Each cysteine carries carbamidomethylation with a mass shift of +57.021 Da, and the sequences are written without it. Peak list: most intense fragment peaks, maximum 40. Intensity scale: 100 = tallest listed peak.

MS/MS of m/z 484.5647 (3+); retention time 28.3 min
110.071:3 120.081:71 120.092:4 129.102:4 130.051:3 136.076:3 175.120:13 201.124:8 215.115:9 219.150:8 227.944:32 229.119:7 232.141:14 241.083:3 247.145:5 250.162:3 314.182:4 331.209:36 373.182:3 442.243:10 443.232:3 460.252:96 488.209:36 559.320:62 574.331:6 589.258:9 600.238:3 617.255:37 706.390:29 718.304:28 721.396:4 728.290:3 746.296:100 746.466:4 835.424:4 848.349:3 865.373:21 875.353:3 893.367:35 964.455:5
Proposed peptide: RSEDEEFVEVGR
Reliability: high
Modified residues: none
Elemental formula: C60H94N18O24
Precursor mass error: +2.4 ppm
Intensity explained: 89%
Bonds covered: 9 of 11
Source protein: cAMP-dependent protein kinase type I-alpha regulatory subunit (Prkar1a, G5BLR9)
Interpreted peaks: {"imm F": 120.081, "y1": 175.120, "internal-VE-CO": 201.124, "y2-NH3": 215.115, "internal-FV-CO": 219.150, "internal-VE": 229.119, "y2": 232.141, "internal-FV": 247.145, "y3-NH3": 314.182, "y3": 331.209, "b3": 373.182, "y4-H2O": 442.243, "y4-NH3": 443.232, "y4": 460.252, "b4": 488.209, "y5": 559.320, "a5": 589.258, "b5": 617.255, "y6": 706.390, "a6": 718.304, "b6-H2O": 728.290, "b6": 746.296, "y7": 835.424, "a7": 865.373, "b7-H2O": 875.353, "b7": 893.367}

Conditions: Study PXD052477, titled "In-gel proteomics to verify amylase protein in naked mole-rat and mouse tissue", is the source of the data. The study covers Mus musculus and Heterocephalus glaber. The sample: extract: in-gel tryptic digest. Cleaved with trypsin. Instrument: Orbitrap Exploris 480; fragmentation: HCD.